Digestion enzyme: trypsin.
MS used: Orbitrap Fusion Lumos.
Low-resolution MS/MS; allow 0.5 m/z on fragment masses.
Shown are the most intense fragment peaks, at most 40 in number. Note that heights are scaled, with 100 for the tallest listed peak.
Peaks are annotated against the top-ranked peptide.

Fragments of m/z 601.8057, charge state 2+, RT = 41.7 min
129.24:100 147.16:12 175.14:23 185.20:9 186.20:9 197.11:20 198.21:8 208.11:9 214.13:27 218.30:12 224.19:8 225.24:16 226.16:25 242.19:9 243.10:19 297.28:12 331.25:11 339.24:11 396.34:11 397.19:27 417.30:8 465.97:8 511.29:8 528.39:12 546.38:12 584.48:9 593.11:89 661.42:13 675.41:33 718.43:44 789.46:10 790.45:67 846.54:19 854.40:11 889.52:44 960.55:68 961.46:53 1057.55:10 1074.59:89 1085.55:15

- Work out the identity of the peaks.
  {"175.14": "y1", "417.30": "y3", "546.38": "y4", "675.41": "y5", "790.45": "y6", "889.52": "y7", "960.55": "y8", "1074.59": "y9", "243.10": "b2", "528.39": "b5", "1057.55": "y9-NH3", "225.24": "b2-H2O", "226.16": "b2-NH3", "297.28": "b3-NH3", "396.34": "b4-NH3", "511.29": "b5-NH3", "593.11": "precursor-H2O^2", "961.46": "y8 M+1"}

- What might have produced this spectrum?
  #1 KNAVDEEIER | very strong, 99%

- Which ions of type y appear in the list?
  y1, y3, y4, y5, y6, y7, y8 and y9.

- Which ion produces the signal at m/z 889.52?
  m/z 889.52, ion y7, the last 7 residues (VDEEIER), charge 1+.

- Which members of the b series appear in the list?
  b2 and b5.